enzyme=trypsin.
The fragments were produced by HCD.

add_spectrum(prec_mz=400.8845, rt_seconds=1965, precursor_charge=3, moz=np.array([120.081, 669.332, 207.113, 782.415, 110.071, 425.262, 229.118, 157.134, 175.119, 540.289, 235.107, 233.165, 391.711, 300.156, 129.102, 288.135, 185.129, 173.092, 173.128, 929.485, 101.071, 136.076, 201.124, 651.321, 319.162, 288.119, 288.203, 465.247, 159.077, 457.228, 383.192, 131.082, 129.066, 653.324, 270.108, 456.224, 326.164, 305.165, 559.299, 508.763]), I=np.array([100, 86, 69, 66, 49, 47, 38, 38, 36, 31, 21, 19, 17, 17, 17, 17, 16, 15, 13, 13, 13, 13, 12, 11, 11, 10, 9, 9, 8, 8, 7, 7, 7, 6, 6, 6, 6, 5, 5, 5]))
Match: IASFIEDHLR
Assignment confidence: 0.99
Other contenders: none found
Monoisotopic mass: 1199.6299 Da
Mass error: +1.5 ppm
Bonds covered: 8 of 9
Order not shown by the fragments: I1-A2
Peak assignments: 110.071 immonium H | 120.081 immonium F | 131.082 internal-AS-CO | 157.134 a2 | 159.077 internal-AS | 175.119 y1 | 185.129 b2 | 207.113 internal-SF-CO | 235.107 internal-SF | 288.203 y2 | 326.164 y5-H2O 2+ | 391.711 y6 2+ | 425.262 y3 | 457.228 b8 2+ | 465.247 y7 2+ | 508.763 y8 2+ | 540.289 y4 | 651.321 y5-H2O | 669.332 y5 | 782.415 y6 | 929.485 y7